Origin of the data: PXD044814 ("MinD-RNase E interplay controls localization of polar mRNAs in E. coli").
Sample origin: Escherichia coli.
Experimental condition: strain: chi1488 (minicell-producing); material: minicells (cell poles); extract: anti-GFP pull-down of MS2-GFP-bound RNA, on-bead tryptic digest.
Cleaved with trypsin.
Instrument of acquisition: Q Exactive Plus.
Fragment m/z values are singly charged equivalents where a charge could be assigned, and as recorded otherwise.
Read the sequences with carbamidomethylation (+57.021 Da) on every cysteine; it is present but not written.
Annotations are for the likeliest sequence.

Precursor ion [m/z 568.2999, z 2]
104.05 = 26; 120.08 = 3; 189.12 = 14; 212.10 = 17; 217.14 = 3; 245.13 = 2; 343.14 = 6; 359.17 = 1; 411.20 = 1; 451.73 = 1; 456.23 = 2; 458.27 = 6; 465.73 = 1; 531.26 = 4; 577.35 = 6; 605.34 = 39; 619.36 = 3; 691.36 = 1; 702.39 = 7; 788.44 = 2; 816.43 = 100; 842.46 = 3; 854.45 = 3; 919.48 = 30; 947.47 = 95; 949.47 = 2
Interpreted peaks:
y2	189.12
y5	531.26
b4	458.27
b5	605.34
b6	702.39
b7	816.43
b8	947.47
b8-NH3++	465.73
a5	577.35
a7	788.44
a8	919.48
int PN	212.10
int FP	245.13
int PNM	343.14
int FPN	359.17
int PNMI	456.23
imm. M	104.05
imm. F	120.08
Proposed peptide: RSTIFPNMIG
Estimated confidence: confident, 99%
Could also be: -
Precursor mass error: -0.3 ppm
Matched intensity: 95%
Source protein: Small ribosomal subunit protein uS19 (rpsS, P0A7U5)
Termini: one end was not made by the enzyme
Stretches of unproven order: R1-I4, I9-G10